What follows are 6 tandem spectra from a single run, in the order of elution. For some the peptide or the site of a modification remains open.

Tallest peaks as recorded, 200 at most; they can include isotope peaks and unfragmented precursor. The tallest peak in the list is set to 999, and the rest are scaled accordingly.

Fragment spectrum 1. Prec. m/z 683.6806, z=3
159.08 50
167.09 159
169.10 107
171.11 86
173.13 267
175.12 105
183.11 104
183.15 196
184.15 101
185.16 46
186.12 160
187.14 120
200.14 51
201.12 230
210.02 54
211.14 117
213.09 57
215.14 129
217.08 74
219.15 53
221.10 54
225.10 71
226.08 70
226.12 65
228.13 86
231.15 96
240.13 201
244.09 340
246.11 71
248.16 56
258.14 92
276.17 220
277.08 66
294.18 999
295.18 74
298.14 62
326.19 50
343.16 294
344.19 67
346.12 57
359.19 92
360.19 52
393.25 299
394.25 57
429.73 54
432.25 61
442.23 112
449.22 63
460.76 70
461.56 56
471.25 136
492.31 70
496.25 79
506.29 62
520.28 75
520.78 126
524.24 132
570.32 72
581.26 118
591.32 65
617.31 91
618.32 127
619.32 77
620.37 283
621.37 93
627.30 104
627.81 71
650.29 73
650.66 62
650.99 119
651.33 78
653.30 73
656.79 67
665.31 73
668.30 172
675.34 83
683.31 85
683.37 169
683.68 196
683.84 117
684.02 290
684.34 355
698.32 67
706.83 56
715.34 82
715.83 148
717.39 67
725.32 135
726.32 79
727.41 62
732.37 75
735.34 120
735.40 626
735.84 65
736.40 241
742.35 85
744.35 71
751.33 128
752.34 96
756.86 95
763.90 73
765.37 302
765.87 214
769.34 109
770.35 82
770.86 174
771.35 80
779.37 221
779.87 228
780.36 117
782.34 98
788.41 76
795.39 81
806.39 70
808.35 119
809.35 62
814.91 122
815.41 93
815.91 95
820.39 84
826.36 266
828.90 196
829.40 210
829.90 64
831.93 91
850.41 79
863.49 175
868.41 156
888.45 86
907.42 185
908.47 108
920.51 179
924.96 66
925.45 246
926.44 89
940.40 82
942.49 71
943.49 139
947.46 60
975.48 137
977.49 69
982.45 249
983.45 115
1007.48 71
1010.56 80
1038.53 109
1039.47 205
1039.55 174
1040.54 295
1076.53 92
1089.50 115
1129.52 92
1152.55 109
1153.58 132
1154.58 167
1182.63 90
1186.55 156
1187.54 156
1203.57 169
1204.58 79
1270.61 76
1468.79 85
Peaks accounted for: 294.18 (y2), 393.25 (y3), 492.31 (y4), 620.37 (y6), 735.40 (y7), 863.49 (y8), 432.25 (y8^2+), 1010.56 (y9), 1468.79 (y14), 831.93 (y15^2+), 924.96 (y17^2+), 975.48 (y18^2+), 650.66 (y18^3+), 201.12 (b2), 258.14 (b3), 581.26 (b5), 668.30 (b6), 725.32 (b7), 826.36 (b8), 1039.47 (b10), 1186.55 (b11), 715.34 (b13^2+), 779.37 (b15^2+), 828.90 (b16^2+), 276.17 (y2-H2O), 717.39 (y7-H2O), 183.11 (b2-H2O), 240.13 (b3-H2O), 650.29 (b6-H2O), 808.35 (b8-H2O), 907.42 (b9-H2O), 735.34 (b14-NH3^2+), 770.86 (b15-NH3^2+), 820.39 (b16-NH3^2+), 173.13 (a2), 683.68 (parent^3+), 159.08 (TG internal), 171.11 (AV internal), 228.13 (GAV internal), 244.09 (DGA internal), 246.11 (SGT internal), 343.16 (DGAV internal), 295.18 (y2 isotope), 394.25 (y3 isotope), 621.37 (y6 isotope), 650.99 (y18^3+ isotope), 651.33 (y18^3+ 2nd isotope), 684.02 (parent^3+ isotope), 726.32 (b7 isotope), 735.84 (b14-NH3^2+ isotope), 736.40 (y7 isotope), 771.35 (b15-NH3^2+ isotope), 779.87 (b15^2+ isotope), 780.36 (b15^2+ 2nd isotope), 829.40 (b16^2+ isotope), 829.90 (b16^2+ 2nd isotope), 1187.54 (b11 isotope)
Best candidate: VTGEH[+57.0215]SGTVNFKDGAVVFK [very likely]
Modified residues: carbamidomethylation on H5
Matched intensity: 47%
Neutral mass: 2048.020 Da

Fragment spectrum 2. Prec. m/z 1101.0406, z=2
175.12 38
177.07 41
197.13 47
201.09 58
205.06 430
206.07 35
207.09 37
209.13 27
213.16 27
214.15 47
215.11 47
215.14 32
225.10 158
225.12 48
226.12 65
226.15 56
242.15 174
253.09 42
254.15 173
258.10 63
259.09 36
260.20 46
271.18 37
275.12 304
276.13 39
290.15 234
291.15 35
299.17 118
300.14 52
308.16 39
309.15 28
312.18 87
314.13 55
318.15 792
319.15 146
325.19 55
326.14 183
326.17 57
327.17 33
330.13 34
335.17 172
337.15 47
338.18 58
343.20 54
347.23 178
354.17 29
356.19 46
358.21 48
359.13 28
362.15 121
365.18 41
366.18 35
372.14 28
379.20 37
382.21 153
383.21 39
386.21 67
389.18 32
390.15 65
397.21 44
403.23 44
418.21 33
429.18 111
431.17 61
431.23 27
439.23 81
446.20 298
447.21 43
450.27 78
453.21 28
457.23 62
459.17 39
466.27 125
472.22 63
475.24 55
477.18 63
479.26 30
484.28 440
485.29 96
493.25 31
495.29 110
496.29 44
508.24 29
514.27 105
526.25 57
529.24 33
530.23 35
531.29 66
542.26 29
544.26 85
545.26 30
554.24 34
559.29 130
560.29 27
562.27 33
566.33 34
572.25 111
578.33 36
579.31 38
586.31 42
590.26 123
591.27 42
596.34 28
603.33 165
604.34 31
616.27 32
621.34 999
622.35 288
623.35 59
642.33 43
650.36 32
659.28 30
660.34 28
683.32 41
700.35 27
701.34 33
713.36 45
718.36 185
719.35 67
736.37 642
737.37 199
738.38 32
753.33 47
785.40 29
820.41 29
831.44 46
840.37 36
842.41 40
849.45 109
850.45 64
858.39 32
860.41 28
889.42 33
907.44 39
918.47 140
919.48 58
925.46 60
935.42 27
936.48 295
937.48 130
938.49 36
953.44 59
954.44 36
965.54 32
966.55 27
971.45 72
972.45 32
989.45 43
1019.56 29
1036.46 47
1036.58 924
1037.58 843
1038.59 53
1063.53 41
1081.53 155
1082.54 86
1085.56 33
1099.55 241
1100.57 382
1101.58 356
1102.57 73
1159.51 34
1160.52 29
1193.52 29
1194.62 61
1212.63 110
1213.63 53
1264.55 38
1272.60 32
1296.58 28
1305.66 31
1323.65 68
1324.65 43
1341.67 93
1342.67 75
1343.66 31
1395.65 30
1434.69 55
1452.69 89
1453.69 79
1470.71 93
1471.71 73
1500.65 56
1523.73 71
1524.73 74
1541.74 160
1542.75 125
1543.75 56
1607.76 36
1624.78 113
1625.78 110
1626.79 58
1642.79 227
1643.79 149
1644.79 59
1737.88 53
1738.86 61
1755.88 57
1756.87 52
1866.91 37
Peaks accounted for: 260.20 (y2), 347.23 (y3), 484.28 (y4), 621.34 (y5), 736.37 (y6), 849.45 (y7), 936.48 (y8), 1212.63 (y10), 1341.67 (y11), 1470.71 (y12), 1541.74 (y13), 1642.79 (y14), 1755.88 (y15), 205.06 (b2), 318.15 (b3), 446.20 (b4), 559.29 (b5), 660.34 (b6), 860.41 (b8), 989.45 (b9), 971.45 (b17^2+), 466.27 (y4-H2O), 603.33 (y5-H2O), 718.36 (y6-H2O), 831.44 (y7-H2O), 918.47 (y8-H2O), 1081.53 (y9-H2O), 1194.62 (y10-H2O), 1323.65 (y11-H2O), 1452.69 (y12-H2O), 1523.73 (y13-H2O), 1524.73 (y13-NH3), 1624.78 (y14-H2O), 1737.88 (y15-H2O), 1738.86 (y15-NH3), 1866.91 (y16-NH3), 254.15 (b3-CH4SO), 300.14 (b3-H2O), 382.21 (b4-CH4SO), 429.18 (b4-NH3), 495.29 (b5-CH4SO), 542.26 (b5-NH3), 596.34 (b6-CH4SO), 642.33 (b6-H2O), 713.36 (b7-H2O), 842.41 (b8-H2O), 925.46 (b9-CH4SO), 177.07 (a2), 290.15 (a3), 418.21 (a4), 531.29 (a5), 197.13 (LT-H2O internal), 201.09 (AE internal), 207.09 (HS-H2O internal), 214.15 (LQ-CO internal), 215.14 (LT internal), 225.10 (HS internal), 242.15 (LQ internal), 253.09 (N[+0.9840]H internal), 259.09 (EE internal), 275.12 (HH internal), 299.17 (GLQ internal), 325.19 (QLT-H2O internal), 330.13 (AEE internal), 338.18 (HSL internal), 343.20 (QLT internal), 362.15 (HHS internal), 366.18 (IN[+0.9840]H internal), 390.15 (N[+0.9840]HH internal), 431.17 (TAEE internal), 453.21 (SIN[+0.9840]H internal), 475.24 (HHSL internal), 477.18 (N[+0.9840]HHS internal), 206.07 (b2 isotope), 276.13 (HH internal isotope), 291.15 (a3 isotope), 319.15 (b3 isotope), 383.21 (b4-CH4SO isotope), 447.21 (b4 isotope), 485.29 (y4 isotope), 496.29 (b5-CH4SO isotope), 560.29 (b5 isotope), 604.34 (y5-H2O isotope), 622.35 (y5 isotope), 623.35 (y5 2nd isotope), 737.37 (y6 isotope), 738.38 (y6 2nd isotope), 850.45 (y7 isotope), 919.48 (y8-H2O isotope), 937.48 (y8 isotope), 938.49 (y8 2nd isotope), 1082.54 (y9-H2O isotope), 1213.63 (y10 isotope), 1324.65 (y11-H2O isotope), 1342.67 (y11 isotope), 1343.66 (y11 2nd isotope), 1453.69 (y12-H2O isotope), 1471.71 (y12 isotope), 1542.75 (y13 isotope), 1543.75 (y13 2nd isotope), 1625.78 (y14-H2O isotope), 1626.79 (y14-H2O 2nd isotope), 1643.79 (y14 isotope), 1644.79 (y14 2nd isotope), 1756.87 (y15 isotope)
Best candidate: M[+15.9949]GLQLTAEEIYSIN[+0.9840]HHSLK [near certain]
Modified residues: oxidation on M1 and deamidation on N14
Matched intensity: 63%
Neutral mass: 2200.067 Da

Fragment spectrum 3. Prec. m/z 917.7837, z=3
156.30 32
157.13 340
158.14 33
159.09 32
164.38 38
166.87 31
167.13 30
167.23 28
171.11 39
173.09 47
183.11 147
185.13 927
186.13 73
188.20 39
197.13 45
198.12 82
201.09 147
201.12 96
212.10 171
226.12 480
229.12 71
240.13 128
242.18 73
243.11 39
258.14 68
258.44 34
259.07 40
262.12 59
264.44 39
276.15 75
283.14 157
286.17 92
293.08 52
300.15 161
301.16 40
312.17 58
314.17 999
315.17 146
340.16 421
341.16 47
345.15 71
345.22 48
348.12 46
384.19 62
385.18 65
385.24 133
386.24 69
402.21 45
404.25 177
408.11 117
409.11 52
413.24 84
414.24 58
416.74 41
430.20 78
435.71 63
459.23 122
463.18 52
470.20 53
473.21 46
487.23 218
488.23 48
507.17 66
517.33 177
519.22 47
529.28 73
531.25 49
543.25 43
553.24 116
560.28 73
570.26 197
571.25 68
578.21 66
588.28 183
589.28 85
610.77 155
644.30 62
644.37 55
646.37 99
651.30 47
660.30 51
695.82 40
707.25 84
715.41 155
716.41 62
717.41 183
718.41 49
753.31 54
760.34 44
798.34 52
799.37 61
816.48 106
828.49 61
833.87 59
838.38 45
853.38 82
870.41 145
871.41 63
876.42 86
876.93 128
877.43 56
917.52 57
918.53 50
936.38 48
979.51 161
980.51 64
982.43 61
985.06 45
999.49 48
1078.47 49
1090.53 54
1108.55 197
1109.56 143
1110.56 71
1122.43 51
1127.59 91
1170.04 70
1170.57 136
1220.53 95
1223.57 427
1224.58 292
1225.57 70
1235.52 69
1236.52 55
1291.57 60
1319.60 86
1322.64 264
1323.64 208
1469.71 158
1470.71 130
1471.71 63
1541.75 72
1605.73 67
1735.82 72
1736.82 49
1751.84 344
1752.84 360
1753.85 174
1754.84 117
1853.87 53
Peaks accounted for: 276.15 (y2), 404.25 (y3), 517.33 (y4), 646.37 (y5), 717.41 (y6), 816.48 (y7), 979.51 (y8), 1108.55 (y9), 1223.57 (y10), 1322.64 (y11), 1469.71 (y12), 1751.84 (y15), 876.42 (y15^2+), 185.13 (b2), 314.17 (b3), 413.24 (b4), 258.14 (y2-H2O), 386.24 (y3-H2O), 1090.53 (y9-H2O), 157.13 (a2), 286.17 (a3), 385.24 (a4), 171.11 (VA internal), 173.09 (AE-CO internal), 197.13 (VP internal), 198.12 (PQ-CO internal), 201.09 (AE internal), 201.12 (EV-CO internal), 212.10 (PN internal), 226.12 (PQ internal), 229.12 (EV internal), 242.18 (LK internal), 243.11 (QN internal), 262.12 (NF internal), 283.14 (PNA internal), 293.08 (EM[+31.9898] internal), 300.15 (AEV internal), 340.16 (PQN internal), 384.19 (TPNA internal), 408.11 (DEM[+31.9898] internal), 430.20 (PNAF internal), 463.18 (EM[+31.9898]VA internal), 487.23 (PQNF internal), 507.17 (VDEM[+31.9898] internal), 529.28 (PNAFV internal), 588.28 (PQNFT internal), 644.30 (PNAFVD internal), 158.14 (a2 isotope), 186.13 (b2 isotope), 301.16 (AEV internal isotope), 315.17 (b3 isotope), 341.16 (PQN internal isotope), 409.11 (DEM[+31.9898] internal isotope), 488.23 (PQNF internal isotope), 589.28 (PQNFT internal isotope), 718.41 (y6 isotope), 980.51 (y8 isotope), 1109.56 (y9 isotope), 1110.56 (y9 2nd isotope), 1224.58 (y10 isotope), 1323.64 (y11 isotope), 1470.71 (y12 isotope), 1471.71 (y12 2nd isotope), 1752.84 (y15 isotope), 1753.85 (y15 2nd isotope), 1754.84 (y15 3rd isotope)
Best candidate: IAEVPQNFTPNAFVDEM[+31.9898]VAELKEK [very likely]
Modified residues: dioxidation on M17
Matched intensity: 68%
Neutral mass: 2750.329 Da

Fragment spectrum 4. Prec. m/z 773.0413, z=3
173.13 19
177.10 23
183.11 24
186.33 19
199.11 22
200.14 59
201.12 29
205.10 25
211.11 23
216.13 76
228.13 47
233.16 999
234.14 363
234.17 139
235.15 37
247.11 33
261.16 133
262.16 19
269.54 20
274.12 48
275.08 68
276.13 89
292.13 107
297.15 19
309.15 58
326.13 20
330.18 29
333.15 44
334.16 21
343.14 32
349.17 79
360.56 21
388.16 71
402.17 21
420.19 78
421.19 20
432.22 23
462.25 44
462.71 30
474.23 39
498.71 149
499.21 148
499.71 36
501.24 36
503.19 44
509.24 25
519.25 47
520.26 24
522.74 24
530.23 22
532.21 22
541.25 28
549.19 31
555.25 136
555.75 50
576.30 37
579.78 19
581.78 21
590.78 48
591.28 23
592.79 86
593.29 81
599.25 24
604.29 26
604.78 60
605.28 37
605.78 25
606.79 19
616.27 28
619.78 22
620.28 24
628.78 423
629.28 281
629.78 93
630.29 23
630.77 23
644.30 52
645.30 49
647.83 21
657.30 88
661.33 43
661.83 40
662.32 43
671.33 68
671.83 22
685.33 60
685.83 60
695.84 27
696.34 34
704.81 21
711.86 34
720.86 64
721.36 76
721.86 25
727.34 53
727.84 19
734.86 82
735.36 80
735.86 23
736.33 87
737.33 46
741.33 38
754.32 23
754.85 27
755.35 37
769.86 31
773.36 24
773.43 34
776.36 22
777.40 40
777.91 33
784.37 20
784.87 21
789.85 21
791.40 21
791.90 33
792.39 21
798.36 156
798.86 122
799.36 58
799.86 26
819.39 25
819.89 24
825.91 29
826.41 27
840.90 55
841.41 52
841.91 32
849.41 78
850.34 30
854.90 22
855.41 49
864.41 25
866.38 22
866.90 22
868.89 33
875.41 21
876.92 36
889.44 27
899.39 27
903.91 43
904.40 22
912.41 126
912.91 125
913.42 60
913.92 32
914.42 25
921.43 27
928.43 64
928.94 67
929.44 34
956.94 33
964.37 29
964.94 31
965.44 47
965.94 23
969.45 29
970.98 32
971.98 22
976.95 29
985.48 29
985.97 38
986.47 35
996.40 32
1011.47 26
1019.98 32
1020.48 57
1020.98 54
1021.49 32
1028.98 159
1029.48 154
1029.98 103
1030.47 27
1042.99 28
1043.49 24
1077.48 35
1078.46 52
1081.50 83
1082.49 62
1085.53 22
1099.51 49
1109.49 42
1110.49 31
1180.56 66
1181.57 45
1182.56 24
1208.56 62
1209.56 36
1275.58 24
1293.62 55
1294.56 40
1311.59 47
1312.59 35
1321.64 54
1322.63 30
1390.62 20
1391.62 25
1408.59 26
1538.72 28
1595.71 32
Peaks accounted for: 234.14 (y2), 349.17 (y3), 462.25 (y4), 576.30 (y5), 736.33 (y6), 849.41 (y7), 1311.59 (y11), 1538.72 (y13), 769.86 (y13^2+), 819.39 (y14^2+), 985.48 (y17^2+), 1028.98 (y18^2+), 1085.53 (y19^2+), 261.16 (b2), 216.13 (y2-H2O), 1294.56 (y11-NH3), 1408.59 (y12-NH3), 704.81 (y12-NH3^2+), 976.95 (y17-NH3^2+), 1019.98 (y18-H2O^2+), 1020.48 (y18-NH3^2+), 330.18 (b3-H2O), 662.32 (b6-H2O), 233.16 (a2), 274.12 (SGF-H2O internal), 292.13 (SGF internal), 333.15 (GFQ internal), 388.16 (IC[+57.0215]N internal), 420.19 (SGFQ internal), 432.22 (GFQV internal), 501.24 (IC[+57.0215]NL internal), 503.19 (C[+57.0215]NLD internal), 234.17 (a2 isotope), 235.15 (y2 isotope), 262.16 (b2 isotope), 334.16 (GFQ internal isotope), 421.19 (SGFQ internal isotope), 737.33 (y6 isotope), 819.89 (y14^2+ isotope), 1020.98 (y18-NH3^2+ isotope), 1029.48 (y18^2+ isotope), 1029.98 (y18^2+ 2nd isotope), 1312.59 (y11 isotope)
Best candidate: FISGFQVLNPDLVIC[+57.0215]NLDSK plus a calcium ion in place of two protons (+37.947 Da), site not determined [very likely]
Neutral mass: 2316.102 Da

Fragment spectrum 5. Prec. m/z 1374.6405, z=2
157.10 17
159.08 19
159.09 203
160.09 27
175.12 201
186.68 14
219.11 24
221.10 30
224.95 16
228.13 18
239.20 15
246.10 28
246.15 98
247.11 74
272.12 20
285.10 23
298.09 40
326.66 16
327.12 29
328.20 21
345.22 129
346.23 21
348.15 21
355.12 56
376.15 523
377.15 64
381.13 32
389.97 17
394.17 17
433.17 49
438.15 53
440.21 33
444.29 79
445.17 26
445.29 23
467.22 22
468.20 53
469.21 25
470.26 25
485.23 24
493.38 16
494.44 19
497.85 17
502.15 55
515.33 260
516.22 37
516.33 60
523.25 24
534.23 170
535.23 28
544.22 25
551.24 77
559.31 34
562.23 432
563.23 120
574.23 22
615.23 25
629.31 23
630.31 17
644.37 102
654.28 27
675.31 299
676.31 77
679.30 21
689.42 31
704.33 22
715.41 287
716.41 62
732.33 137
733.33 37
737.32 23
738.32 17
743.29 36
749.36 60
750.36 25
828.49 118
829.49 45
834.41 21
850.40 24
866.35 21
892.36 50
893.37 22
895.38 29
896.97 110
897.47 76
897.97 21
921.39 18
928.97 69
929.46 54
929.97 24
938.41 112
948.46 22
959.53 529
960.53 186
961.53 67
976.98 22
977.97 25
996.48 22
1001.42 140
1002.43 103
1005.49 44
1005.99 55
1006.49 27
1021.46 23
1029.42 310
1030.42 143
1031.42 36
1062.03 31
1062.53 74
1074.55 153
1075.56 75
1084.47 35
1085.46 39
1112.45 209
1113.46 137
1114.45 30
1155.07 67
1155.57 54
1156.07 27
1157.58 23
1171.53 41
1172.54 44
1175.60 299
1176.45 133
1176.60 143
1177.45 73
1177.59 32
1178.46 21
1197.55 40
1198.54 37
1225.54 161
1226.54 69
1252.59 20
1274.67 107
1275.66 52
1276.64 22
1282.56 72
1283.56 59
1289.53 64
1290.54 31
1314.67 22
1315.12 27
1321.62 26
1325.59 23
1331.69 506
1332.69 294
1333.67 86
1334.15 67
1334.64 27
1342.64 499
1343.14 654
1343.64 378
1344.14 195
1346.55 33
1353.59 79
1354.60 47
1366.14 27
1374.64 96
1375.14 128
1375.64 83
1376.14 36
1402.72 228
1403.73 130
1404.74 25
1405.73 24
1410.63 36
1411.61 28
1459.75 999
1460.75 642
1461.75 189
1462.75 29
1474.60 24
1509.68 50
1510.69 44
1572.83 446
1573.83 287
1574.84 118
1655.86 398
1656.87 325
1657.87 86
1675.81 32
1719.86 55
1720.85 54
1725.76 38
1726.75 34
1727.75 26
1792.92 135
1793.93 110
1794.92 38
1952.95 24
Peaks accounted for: 175.12 (y1), 246.15 (y2), 345.22 (y3), 444.29 (y4), 515.33 (y5), 644.37 (y6), 715.41 (y7), 828.49 (y8), 959.53 (y9), 1074.55 (y10), 1175.60 (y11), 1274.67 (y12), 1331.69 (y13), 1402.72 (y14), 1459.75 (y15), 1572.83 (y16), 1719.86 (y17), 928.97 (y18^2+), 247.11 (b2), 376.15 (b3), 562.23 (b4), 675.31 (b5), 732.33 (b6), 892.36 (b7), 1029.42 (b8), 1176.45 (b9), 1289.53 (b10), 1346.55 (b11), 1474.60 (b13), 895.38 (b16^2+), 328.20 (y3-NH3), 1157.58 (y11-H2O), 1314.67 (y13-NH3), 1655.86 (y17-CH4SO), 1792.92 (y18-CH4SO), 896.97 (y18-CH4SO^2+), 1952.95 (y19-CH4SO), 544.22 (b4-H2O), 1112.45 (b9-CH4SO), 1225.54 (b10-CH4SO), 1282.56 (b11-CH4SO), 1353.59 (b12-CH4SO), 1509.68 (b14-CH4SO), 1725.76 (b16-CH4SO), 219.11 (a2), 348.15 (a3), 534.23 (a4), 1001.42 (a8), 1342.64 (parent-CH4SO^2+), 1366.14 (parent-NH3^2+), 1374.64 (parent^2+), 157.10 (GV internal), 228.13 (AGV internal), 272.12 (AEA internal), 285.10 (HM[+15.9949] internal), 298.09 (C[+57.0215]H internal), 355.12 (GC[+57.0215]H internal), 502.15 (GC[+57.0215]HM[+15.9949] internal), 159.09 (W immonium), 160.09 (W immonium isotope), 346.23 (y3 isotope), 377.15 (b3 isotope), 445.29 (y4 isotope), 516.33 (y5 isotope), 535.23 (a4 isotope), 563.23 (b4 isotope), 676.31 (b5 isotope), 716.41 (y7 isotope), 733.33 (b6 isotope), 829.49 (y8 isotope), 893.37 (b7 isotope), 897.47 (y18-CH4SO^2+ isotope), 897.97 (y18-CH4SO^2+ 2nd isotope), 929.46 (y18^2+ isotope), 929.97 (y18^2+ 2nd isotope), 960.53 (y9 isotope), 961.53 (y9 2nd isotope), 1002.43 (a8 isotope), 1030.42 (b8 isotope), 1031.42 (b8 2nd isotope), 1075.56 (y10 isotope), 1113.46 (b9-CH4SO isotope), 1114.45 (b9-CH4SO 2nd isotope), 1176.60 (y11 isotope), 1177.45 (b9 isotope), 1178.46 (b9 2nd isotope), 1226.54 (b10-CH4SO isotope), 1275.66 (y12 isotope), 1283.56 (b11-CH4SO isotope), 1290.54 (b10 isotope), 1332.69 (y13 isotope), 1343.14 (parent-CH4SO^2+ isotope), 1343.64 (parent-CH4SO^2+ 2nd isotope), 1344.14 (parent-CH4SO^2+ 3rd isotope), 1354.60 (b12-CH4SO isotope), 1375.14 (parent^2+ isotope), 1375.64 (parent^2+ 2nd isotope), 1376.14 (parent^2+ 3rd isotope), 1403.73 (y14 isotope), 1404.74 (y14 2nd isotope), 1460.75 (y15 isotope), 1461.75 (y15 2nd isotope), 1462.75 (y15 3rd isotope), 1510.69 (b14-CH4SO isotope), 1573.83 (y16 isotope), 1574.84 (y16 2nd isotope), 1656.87 (y17-CH4SO isotope), 1657.87 (y17-CH4SO 2nd isotope), 1720.85 (y17 isotope), 1726.75 (b16-CH4SO isotope), 1727.75 (b16-CH4SO 2nd isotope), 1793.93 (y18-CH4SO isotope), 1794.92 (y18-CH4SO 2nd isotope)
Best candidate: [+26.0157]-YGEWLGC[+57.0215]HM[+15.9949]IGAGVTDMIAEAVVAR [very likely]
Modified residues: an acetaldehyde adduct on the N-terminus, carbamidomethylation on C7 and oxidation on M9
Matched intensity: 86%
Neutral mass: 2747.266 Da

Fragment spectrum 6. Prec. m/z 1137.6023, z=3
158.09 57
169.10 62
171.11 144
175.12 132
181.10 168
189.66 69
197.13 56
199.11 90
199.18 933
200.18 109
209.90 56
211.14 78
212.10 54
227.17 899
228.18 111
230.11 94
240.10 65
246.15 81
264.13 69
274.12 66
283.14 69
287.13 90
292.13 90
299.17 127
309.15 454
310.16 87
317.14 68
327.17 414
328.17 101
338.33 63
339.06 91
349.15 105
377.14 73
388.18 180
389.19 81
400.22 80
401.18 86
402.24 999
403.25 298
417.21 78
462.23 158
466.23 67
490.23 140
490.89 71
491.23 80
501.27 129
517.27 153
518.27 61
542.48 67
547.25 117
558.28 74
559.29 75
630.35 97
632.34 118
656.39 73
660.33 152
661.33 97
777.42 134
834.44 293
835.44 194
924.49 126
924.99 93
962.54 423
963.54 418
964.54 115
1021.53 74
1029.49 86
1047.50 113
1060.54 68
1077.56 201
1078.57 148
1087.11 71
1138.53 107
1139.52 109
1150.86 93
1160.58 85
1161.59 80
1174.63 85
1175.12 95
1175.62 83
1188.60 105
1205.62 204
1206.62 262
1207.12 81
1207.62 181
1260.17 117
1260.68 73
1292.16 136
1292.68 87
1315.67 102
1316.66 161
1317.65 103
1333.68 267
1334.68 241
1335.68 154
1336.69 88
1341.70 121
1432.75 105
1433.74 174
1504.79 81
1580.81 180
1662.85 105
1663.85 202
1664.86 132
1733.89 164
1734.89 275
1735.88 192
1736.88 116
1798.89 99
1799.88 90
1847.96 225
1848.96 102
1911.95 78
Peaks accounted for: 175.12 (y1), 246.15 (y2), 402.24 (y4), 517.27 (y5), 630.35 (y6), 777.42 (y7), 834.44 (y8), 962.54 (y9), 1077.56 (y10), 1205.62 (y11), 1333.68 (y12), 1432.75 (y13), 227.17 (b2), 1504.79 (b27^2+), 158.09 (y1-NH3), 1060.54 (y10-NH3), 1188.60 (y11-NH3), 1315.67 (y12-H2O), 1316.66 (y12-NH3), 1662.85 (y15-CH4SO), 1733.89 (y16-CH4SO), 199.18 (a2), 171.11 (GI internal), 181.10 (PT-H2O internal), 199.11 (PT internal), 211.14 (IP internal), 212.10 (TQ-H2O internal), 230.11 (TQ internal), 264.13 (QY-CO internal), 287.13 (TNA internal), 292.13 (QY internal), 299.17 (NAI internal), 309.15 (PTQ-H2O internal), 317.14 (TTN internal), 327.17 (PTQ internal), 349.15 (QYG internal), 388.18 (TTNA internal), 400.22 (TNAI internal), 462.23 (QYGI internal), 490.23 (PTQY internal), 547.25 (PTQYG internal), 660.33 (PTQYGI internal), 200.18 (a2 isotope), 228.18 (b2 isotope), 310.16 (PTQ-H2O internal isotope), 328.17 (PTQ internal isotope), 389.19 (TTNA internal isotope), 403.25 (y4 isotope), 491.23 (PTQY internal isotope), 518.27 (y5 isotope), 661.33 (PTQYGI internal isotope), 835.44 (y8 isotope), 963.54 (y9 isotope), 964.54 (y9 2nd isotope), 1078.57 (y10 isotope), 1206.62 (y11 isotope), 1207.62 (y11 2nd isotope), 1317.65 (y12-NH3 isotope), 1334.68 (y12 isotope), 1335.68 (y12 2nd isotope), 1336.69 (y12 3rd isotope), 1433.74 (y13 isotope), 1663.85 (y15-CH4SO isotope), 1664.86 (y15-CH4SO 2nd isotope), 1734.89 (y16-CH4SO isotope), 1735.88 (y16-CH4SO 2nd isotope), 1736.88 (y16-CH4SO 3rd isotope)
Best candidate: LIIPTQYGITTNAIIAM[+15.9949]FVQQDKGFIDGVAR picked at isotope +1 [long shot] or LIIPTQYGITTN[+0.9840]AIIAM[+15.9949]FVQQDKGFIDGVAR [long shot]
Neutral mass: 3409.785 Da (M+1 peak)

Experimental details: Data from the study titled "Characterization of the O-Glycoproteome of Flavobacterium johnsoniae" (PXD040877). Sample source (organism): Flavobacterium johnsoniae UW101. The sample: strain: UW101; material: soluble fraction; extract: SDS-PAGE gel bands, trypsin digest. Peptides were generated by digestion with trypsin. Instrument: Orbitrap Fusion Lumos.